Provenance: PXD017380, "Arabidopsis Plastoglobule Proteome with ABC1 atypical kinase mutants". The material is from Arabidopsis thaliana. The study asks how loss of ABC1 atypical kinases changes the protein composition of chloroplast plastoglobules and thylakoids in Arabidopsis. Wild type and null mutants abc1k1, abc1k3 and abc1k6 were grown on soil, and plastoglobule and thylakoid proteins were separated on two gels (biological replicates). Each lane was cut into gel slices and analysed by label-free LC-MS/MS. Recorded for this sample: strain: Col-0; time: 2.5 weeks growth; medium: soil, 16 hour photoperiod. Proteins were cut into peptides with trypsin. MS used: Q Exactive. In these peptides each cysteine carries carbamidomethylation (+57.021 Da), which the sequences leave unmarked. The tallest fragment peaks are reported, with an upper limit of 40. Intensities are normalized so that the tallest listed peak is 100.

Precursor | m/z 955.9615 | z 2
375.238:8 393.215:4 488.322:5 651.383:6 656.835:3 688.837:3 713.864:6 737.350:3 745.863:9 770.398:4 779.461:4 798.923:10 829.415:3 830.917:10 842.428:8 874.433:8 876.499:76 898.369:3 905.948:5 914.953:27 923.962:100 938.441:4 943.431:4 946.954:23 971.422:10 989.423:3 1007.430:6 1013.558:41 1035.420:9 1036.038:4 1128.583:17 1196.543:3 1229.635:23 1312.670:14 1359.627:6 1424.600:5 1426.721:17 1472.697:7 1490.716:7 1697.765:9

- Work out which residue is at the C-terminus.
  Arginine, written R.

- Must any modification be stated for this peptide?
  Yes. To be listed: oxidation on M6.

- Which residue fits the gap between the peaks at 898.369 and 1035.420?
  It works out to 137.051, which fits histidine (H) (residue mass 137.059).

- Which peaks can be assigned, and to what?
  - 375.238: y(3)
- 488.322: y(4)
- 651.383: y(5)
- 876.499: y(7)
- 1013.558: y(8)
- 1128.583: y(9)
- 1229.635: y(10)
- 688.837: y(11)^2+
- 1490.716: y(12)
- 745.863: y(12)^2+
- 830.917: y(14)^2+
- 874.433: y(15)^2+
- 898.369: b(8)
- 1035.420: b(9)
- 1312.670: y(11)-CH4SO
- 1359.627: y(11)-NH3
- 1426.721: y(12)-CH4SO
- 1472.697: y(12)-H2O
- 713.864: y(12)-CH4SO^2+
- 737.350: y(12)-NH3^2+
- 842.428: y(15)-CH4SO^2+
- 971.422: b(9)-CH4SO
- 1196.543: b(11)-CH4SO
- 1007.430: a(9)
- 923.962: precursor-CH4SO^2+
- 946.954: precursor-H2O^2+

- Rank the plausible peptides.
  1. YSGLNM[Oxidation]TDHPQYITVR, probability 0.99

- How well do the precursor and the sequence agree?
  Theoretical m/z 955.9569; mass error +4.8 ppm.

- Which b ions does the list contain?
  b8 and b9.

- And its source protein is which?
  7-hydroxymethyl chlorophyll a reductase, chloroplastic (HCAR, Q8GS60), residues 322 to 337 (other genes whose proteins hold it: 3).

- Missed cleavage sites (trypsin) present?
  Missed sites: 0.